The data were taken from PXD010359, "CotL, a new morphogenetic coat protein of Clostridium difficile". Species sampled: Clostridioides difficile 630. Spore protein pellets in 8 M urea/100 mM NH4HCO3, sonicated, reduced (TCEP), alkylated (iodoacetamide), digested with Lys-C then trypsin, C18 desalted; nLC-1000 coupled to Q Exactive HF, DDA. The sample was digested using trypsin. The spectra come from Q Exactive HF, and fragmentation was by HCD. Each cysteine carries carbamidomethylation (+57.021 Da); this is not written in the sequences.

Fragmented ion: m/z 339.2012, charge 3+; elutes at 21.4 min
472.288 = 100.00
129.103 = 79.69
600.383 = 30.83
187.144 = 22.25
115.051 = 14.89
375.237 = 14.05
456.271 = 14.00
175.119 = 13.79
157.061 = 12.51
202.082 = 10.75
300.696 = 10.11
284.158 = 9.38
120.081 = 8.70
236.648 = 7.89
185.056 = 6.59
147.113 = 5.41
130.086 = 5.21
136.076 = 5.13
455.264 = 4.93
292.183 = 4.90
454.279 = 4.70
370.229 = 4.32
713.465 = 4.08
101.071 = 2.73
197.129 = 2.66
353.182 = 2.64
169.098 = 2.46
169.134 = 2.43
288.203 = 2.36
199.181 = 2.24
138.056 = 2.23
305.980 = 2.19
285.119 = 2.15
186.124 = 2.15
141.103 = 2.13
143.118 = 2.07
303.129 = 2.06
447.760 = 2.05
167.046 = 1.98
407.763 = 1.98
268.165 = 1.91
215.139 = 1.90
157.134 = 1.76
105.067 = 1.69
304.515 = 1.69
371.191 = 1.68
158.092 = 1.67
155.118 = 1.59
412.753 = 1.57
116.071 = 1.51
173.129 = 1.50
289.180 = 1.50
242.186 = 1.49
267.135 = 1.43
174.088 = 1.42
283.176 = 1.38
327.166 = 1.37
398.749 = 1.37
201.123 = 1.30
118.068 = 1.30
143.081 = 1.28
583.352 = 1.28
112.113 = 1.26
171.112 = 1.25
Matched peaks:
175.119	y1+
288.203	y2+
375.237	y3+
472.288	y4+
236.648	y4++
600.383	y5+
300.696	y5++
713.465	y6+
407.763	y7++
202.082	b2+
303.129	b3+
158.092	y1-NH3+
454.279	y4-H2O+
455.264	y4-NH3+
583.352	y5-NH3+
292.183	y5-NH3++
456.271	y8-NH3++
185.056	b2-NH3+
285.119	b3-H2O+
174.088	a2+
173.129	internal SI-CO
187.144	internal TI-CO
197.129	internal TI-H2O
201.123	internal SI
215.139	internal TI
242.186	internal IK
What it could be: {"SNTIKPSIR": 0.99}
Formula: C43H78N14O14
Monoisotopic mass: 1014.5822 Da
Mass error: -0.4 ppm
Intensity explained: 58%
Backbone bonds with an ion: 7 of 8
Precursor neutral mass: 1014.582 Da
Stretches of unproven order: S1-N2